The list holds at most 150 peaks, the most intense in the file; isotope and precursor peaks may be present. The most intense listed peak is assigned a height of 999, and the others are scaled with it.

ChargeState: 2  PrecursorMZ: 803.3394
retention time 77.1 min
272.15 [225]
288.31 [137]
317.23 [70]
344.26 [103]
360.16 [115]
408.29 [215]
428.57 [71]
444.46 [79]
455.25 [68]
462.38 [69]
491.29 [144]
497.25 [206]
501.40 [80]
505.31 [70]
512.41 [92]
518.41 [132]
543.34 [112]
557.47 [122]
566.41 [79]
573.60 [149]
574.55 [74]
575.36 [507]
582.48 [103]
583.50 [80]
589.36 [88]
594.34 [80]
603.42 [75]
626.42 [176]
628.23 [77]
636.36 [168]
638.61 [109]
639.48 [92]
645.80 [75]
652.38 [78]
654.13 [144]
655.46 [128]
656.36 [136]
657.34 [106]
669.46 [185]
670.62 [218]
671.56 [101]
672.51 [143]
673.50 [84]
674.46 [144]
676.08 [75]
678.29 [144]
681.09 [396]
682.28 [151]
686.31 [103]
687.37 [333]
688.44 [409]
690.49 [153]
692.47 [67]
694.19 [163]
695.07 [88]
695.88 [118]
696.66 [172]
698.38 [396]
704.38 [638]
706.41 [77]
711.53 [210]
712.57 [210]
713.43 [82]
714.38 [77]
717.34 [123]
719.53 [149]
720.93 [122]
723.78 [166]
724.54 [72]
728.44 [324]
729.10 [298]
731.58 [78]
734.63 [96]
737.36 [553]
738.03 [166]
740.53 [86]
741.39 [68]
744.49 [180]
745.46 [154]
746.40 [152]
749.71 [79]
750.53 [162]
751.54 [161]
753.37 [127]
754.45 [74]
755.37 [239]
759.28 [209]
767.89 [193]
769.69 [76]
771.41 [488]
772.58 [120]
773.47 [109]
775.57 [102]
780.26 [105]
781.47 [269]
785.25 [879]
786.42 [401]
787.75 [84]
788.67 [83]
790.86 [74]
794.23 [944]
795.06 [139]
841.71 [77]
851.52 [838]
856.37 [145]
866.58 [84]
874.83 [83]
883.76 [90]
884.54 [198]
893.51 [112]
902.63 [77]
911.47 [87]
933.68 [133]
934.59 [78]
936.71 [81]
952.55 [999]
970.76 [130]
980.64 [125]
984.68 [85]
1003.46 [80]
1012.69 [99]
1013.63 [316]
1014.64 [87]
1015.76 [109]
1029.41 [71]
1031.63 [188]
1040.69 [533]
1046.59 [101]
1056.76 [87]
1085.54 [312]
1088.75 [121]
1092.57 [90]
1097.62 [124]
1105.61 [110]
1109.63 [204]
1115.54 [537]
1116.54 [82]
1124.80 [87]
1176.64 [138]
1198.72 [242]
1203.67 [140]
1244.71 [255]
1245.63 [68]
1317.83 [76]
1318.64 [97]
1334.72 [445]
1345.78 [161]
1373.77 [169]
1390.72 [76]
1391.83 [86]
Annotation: y2 = 288.31, y4 = 518.41, y5 = 575.36, y6 = 704.38, y7 = 851.52, y8 = 952.55, y9 = 1115.54, y10 = 1244.71, y11 = 1373.77, y11++ = 687.37, y12++ = 738.03, b4 = 491.29, b6 = 755.37, b11 = 1318.64, b5-H2O = 636.36, b6-H2O = 737.36, a8 = 1003.46, precursor-H2O++ = 794.23, y9 13C = 1116.54, y10 13C = 1245.63
First choice: MTEEYTFEGDDLR 0.99
Formula: C68H100N16O27S
Monoisotopic mass: 1604.6665 Da
Precursor mass error: -1.4 ppm
Order taken from the database: L12-R13

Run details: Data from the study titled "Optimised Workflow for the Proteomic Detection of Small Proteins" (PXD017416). Sample species: Bacillus subtilis subsp. subtilis str. 168. The sample: strain: 168 trp+; material: cells; extract: trypsin digest; method: LTQ Orbitrap Elite, CID. Peptides were produced with trypsin as the protease. Fragmentation mode: CID. MS2 resolution: low (0.5 m/z tolerance).